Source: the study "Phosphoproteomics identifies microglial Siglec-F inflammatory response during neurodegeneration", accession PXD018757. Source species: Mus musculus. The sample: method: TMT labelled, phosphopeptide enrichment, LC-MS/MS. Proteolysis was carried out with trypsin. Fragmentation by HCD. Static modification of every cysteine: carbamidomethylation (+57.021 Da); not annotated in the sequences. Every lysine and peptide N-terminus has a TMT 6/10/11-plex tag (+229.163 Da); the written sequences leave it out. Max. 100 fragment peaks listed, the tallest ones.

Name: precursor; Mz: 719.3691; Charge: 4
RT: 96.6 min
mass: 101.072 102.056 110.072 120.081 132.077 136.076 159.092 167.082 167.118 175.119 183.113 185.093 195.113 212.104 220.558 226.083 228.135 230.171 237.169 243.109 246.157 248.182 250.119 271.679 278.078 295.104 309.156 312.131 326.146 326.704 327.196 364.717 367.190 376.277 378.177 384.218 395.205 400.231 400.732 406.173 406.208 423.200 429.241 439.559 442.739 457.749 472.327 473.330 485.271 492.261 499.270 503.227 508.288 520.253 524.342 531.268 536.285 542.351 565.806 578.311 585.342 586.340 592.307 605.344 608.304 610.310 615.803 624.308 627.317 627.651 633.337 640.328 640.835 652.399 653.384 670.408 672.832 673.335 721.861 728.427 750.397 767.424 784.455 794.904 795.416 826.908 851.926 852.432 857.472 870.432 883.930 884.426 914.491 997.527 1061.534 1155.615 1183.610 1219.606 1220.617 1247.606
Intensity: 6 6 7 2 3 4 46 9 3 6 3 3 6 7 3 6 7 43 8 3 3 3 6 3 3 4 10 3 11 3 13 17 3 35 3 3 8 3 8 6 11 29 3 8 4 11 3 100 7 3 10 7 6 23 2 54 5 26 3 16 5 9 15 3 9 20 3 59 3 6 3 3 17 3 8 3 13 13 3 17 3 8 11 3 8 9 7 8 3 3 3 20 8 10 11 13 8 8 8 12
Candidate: RQVDEGM[Oxidation]WPPPNNLLNQS[Phospho]PK (confidence 0.99)
Molecular formula: C117[13C]8H199N32[15N]2O39PS; Mass error: +6.0 ppm; Intensity explained: 65%; Bond coverage: 11 of 19; Protein: SRC kinase signaling inhibitor 1 (Srcin1, Q9QWI6); Protein positions: 894-913; Measured neutral mass: 2873.447 Da; Order taken from the database: R1-D4, P10-N12, L14-Q17
Peaks accounted for:
- 376.277: y1
- 473.330: y2
- 237.169: y2(2+)
- 640.328: y3
- 728.427: b4
- 364.717: b4(2+)
- 857.472: b5
- 429.241: b5(2+)
- 914.491: b6
- 457.749: b6(2+)
- 1061.534: b7
- 531.268: b7(2+)
- 1247.606: b8
- 624.308: b8(2+)
- 672.832: b9(2+)
- 826.908: b12(2+)
- 883.930: b13(2+)
- 542.351: y3-98
- 271.679: y3-98(2+)
- 670.408: y4-98
- 784.455: y5-98
- 997.527: b7-64
- 1183.610: b8-64
- 1219.606: a8
- 167.118: int PP-28
- 195.113: int PP
- 212.104: int PN
- 228.135: int QV
- 243.109: int NQ
- 309.156: int PPN
- 326.146: int PNN
- 406.208: int PPPN
- 423.200: int PPNN
- 520.253: int PPPNN
- 536.285: int PPNNL
- 633.337: int PPPNNL
- 101.072: imm Q
- 102.056: imm E
- 159.092: imm W
- 230.171: whole tag
- 673.335: b9(2+) M+1
- 1220.617: a8 M+1